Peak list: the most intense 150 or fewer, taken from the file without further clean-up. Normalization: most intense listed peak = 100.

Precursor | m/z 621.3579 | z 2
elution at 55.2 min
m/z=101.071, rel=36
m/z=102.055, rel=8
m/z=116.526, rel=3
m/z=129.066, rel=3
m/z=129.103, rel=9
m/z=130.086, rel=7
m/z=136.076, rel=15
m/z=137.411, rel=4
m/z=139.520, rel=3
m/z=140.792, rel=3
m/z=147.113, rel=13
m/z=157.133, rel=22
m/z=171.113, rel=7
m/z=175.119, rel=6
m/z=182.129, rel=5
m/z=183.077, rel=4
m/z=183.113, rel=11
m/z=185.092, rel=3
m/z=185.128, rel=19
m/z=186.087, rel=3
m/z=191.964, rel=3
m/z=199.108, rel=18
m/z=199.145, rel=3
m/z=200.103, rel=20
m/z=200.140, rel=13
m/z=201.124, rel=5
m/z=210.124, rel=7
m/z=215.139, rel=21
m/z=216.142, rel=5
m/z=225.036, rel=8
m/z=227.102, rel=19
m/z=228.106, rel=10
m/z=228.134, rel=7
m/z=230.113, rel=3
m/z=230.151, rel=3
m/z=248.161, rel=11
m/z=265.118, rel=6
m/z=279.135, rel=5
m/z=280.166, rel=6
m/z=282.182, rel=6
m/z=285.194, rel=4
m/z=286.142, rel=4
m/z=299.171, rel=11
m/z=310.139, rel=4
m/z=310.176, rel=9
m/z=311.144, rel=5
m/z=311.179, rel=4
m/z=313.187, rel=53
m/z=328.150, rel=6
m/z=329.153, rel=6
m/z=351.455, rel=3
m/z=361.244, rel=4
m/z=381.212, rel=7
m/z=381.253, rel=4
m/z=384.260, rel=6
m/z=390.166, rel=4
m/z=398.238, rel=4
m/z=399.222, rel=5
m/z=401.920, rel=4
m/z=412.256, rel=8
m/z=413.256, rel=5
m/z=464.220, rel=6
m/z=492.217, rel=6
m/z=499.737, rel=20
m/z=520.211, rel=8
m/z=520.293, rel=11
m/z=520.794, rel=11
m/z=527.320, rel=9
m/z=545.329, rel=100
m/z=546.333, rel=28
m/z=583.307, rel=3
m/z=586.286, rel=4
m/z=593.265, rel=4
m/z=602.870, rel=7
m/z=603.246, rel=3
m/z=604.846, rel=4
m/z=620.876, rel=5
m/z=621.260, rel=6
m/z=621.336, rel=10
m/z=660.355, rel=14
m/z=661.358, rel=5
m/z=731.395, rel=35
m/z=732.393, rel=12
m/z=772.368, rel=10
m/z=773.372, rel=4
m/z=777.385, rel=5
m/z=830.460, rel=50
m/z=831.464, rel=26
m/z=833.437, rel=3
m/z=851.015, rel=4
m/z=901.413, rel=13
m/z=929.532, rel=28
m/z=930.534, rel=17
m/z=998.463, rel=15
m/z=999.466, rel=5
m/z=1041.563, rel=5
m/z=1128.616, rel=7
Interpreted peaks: y1 +K = 147.11, y2 +T = 248.16, y3 +L = 361.24, y5 +PS = 545.33, y6 +D = 660.36, y7 +A = 731.40, y8 +V = 830.46, y9 +V = 929.53, y11 +AQ = 1128.62, b2 +LA = 185.13, b3 +Q = 313.19, b4 +V = 412.26, y1-H2O = 129.10, y1-NH3 = 130.09, y2-H2O = 230.15, y5-H2O = 527.32, y10-H2O^2 = 520.29, a2 = 157.13, a3 = 285.19, a4 = 384.26, internal VA = 171.11, internal SL-H2O = 183.11, internal PS = 185.09, internal VV = 199.15, internal AQ = 200.10, internal QV-CO = 200.14, internal SL = 201.12, internal LT = 215.14, internal QV = 228.13, internal VAD = 286.14, internal AQV = 299.17, internal AQVV = 398.24, internal PSLT = 399.22, immonium Q = 101.07, internal LT M+1 = 216.14, y10-H2O^2 M+1 = 520.79, y5 M+1 = 546.33, y6 M+1 = 661.36, y7 M+1 = 732.39, y8 M+1 = 831.46, y9 M+1 = 930.53
Candidate: LAQVVADPSLTK
Estimated confidence: high
Formula: C55H96N14O18; Explained intensity: 65%; Cleavages seen: 10 of 11; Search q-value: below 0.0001; Precursor neutral mass: 1240.701 Da; Residues whose order the peaks leave open: P8-S9

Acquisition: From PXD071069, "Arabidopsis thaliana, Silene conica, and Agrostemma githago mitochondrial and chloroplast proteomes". The protein sample was treated with trypsin for digestion. The spectra come from Q Exactive HF, and fragmentation was by HCD.